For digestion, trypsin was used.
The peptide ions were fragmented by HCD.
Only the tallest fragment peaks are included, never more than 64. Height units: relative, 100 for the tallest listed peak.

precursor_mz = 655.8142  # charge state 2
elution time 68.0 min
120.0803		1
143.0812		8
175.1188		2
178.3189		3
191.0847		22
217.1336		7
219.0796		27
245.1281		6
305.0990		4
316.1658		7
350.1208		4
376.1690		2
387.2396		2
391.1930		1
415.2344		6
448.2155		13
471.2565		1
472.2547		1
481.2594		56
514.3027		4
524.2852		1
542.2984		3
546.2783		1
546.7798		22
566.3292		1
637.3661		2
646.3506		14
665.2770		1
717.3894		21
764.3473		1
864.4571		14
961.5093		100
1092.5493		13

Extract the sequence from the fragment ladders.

The precursor has m/z 655.8142 and charge 2+, which gives a neutral mass of 1309.614 Da.

Start at 19.018 (water plus a proton) and follow the y series from the C-terminus:
y1 175.1188: +156.1010 = R
y3 391.1930: +216.0742 = a gap consistent with D + T, or E + S
y4 448.2155: +57.0225 = G
y6 646.3506: +198.1351 = tentatively V + V
y7 717.3894: +71.0388 = A
y8 864.4571: +147.0677 = F
y9 961.5093: +97.0522 = P
y10 1092.5493: +131.0400 = M
From the last y ion up to MH+: 218.07 = a gap consistent with A + M(+15.99), or M + S

Take a proton (1.007) as the start and read the b series from the N-terminus:
b2 219.0796: +218.0723 = a gap consistent with A + M(+15.99), or M + S
b3 350.1208: +131.0412 = M
b 665.2770: +315.1562 = a stretch that the mass alone does not identify
b 764.3473: +99.0703 = V

b 764.3473 plus y 448.2155 differs from the neutral mass plus two protons by 99.07 = V

Result: [gap 218.0723]MPFAVVG[gap 216.0742]R, incomplete where a mass is shown.

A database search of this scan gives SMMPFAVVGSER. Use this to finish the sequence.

Gap 218.0723 -> SM (218.073)
Gap 216.0742 -> SE (216.075)
Calculated mass 1309.616 Da; observed 1309.614 Da.

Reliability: confident, 99%
Annotation: 175.1188 y1, 391.1930 y3, 448.2155 y4, 646.3506 y6, 717.3894 y7, 864.4571 y8, 961.5093 y9, 481.2594 y9^2, 1092.5493 y10, 546.7798 y10^2, 219.0796 b2, 350.1208 b3, 665.2770 b6, 764.3473 b7, 472.2547 y9-H2O^2, 191.0847 a2, 217.1336 internal-PF-CO, 245.1281 internal-PF, 316.1658 internal-PFA, 376.1690 internal-MPF, 415.2344 internal-PFAV, 514.3027 internal-PFAVV, 120.0803 Imm-F